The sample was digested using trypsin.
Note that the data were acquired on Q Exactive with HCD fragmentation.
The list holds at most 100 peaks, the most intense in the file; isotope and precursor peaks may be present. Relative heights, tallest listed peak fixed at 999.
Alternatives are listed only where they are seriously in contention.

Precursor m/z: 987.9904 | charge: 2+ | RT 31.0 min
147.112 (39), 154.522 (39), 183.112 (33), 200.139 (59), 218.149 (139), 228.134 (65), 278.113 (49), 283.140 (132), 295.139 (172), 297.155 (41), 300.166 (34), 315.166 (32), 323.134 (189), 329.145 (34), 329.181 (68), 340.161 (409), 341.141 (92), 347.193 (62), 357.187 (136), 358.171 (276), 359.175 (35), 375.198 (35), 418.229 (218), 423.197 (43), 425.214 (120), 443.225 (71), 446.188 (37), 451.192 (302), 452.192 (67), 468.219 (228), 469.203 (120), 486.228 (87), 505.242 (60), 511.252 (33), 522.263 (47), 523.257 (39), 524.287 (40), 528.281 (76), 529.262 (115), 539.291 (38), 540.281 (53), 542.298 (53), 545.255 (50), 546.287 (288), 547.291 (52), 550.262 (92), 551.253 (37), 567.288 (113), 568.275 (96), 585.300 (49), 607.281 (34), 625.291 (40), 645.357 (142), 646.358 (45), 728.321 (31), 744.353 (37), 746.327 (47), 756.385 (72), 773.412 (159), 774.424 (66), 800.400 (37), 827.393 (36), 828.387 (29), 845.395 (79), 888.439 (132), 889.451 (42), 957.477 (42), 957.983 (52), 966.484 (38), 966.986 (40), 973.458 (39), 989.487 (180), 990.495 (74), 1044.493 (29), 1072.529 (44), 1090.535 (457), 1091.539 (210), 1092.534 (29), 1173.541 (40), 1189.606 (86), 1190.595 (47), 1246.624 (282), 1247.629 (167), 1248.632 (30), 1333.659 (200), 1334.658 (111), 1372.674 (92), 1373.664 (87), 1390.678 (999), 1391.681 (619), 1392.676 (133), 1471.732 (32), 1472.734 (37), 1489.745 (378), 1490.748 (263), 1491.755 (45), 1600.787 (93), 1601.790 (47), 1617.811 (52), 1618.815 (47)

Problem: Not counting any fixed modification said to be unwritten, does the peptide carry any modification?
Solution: Yes, report carbamylation on K3.

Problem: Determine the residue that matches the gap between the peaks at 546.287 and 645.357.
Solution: The interval measures 99.070 and matches valine (V), residue mass 99.068.

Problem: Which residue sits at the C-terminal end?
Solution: Residue: lysine (K).

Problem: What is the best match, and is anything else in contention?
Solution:
1) EGK(carb)QVGSGVTTDQVQAEAK (fairly high, 90%)

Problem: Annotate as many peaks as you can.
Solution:
ion	m/z
y1	147.11
y2-H2O	200.14
y2	218.15
internal QV	228.13
internal K(carb)Q	300.17
internal QAE	329.15
y3-H2O	329.18
b3-H2O	340.16
b3-NH3	341.14
y3	347.19
internal GK(carb)Q	357.19
b3	358.17
b3 iso1	359.18
y4	418.23
b9²⁺	443.23
internal TTDQ	446.19
b4-H2O	468.22
b4-NH3	469.20
b4	486.23
y5-H2O	528.28
y5-NH3	529.26
y5	546.29
y5 iso1	547.29
b5-H2O	567.29
b5-NH3	568.28
b5	585.30
b6-NH3	625.29
y6	645.36
y6 iso1	646.36
y7-NH3	756.39
y7	773.41
y16-H2O²⁺	800.40
y8	888.44
y10-H2O	1072.53
y10	1090.54
y10 iso1	1091.54
y10 iso2	1092.53
y11	1189.61
y12	1246.62
y12 iso1	1247.63
y12 iso2	1248.63
y13	1333.66
y13 iso1	1334.66
y14-H2O	1372.67
y14	1390.68
y14 iso1	1391.68
y14 iso2	1392.68
y15-H2O	1471.73
y15-NH3	1472.73
y15	1489.75
y15 iso1	1490.75
y15 iso2	1491.76
y16-NH3	1600.79
y16-NH3 iso1	1601.79
y16	1617.81
y16 iso1	1618.82

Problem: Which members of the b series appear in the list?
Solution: b3, b4, b5 and b9.

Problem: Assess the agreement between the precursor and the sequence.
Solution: m/z calculated: 987.9900. Resulting error: +0.4 ppm.

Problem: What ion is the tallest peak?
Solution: Peak m/z 1390.678 -> y14: the last 14 residues (GSGVTTDQVQAEAK), charge 1+.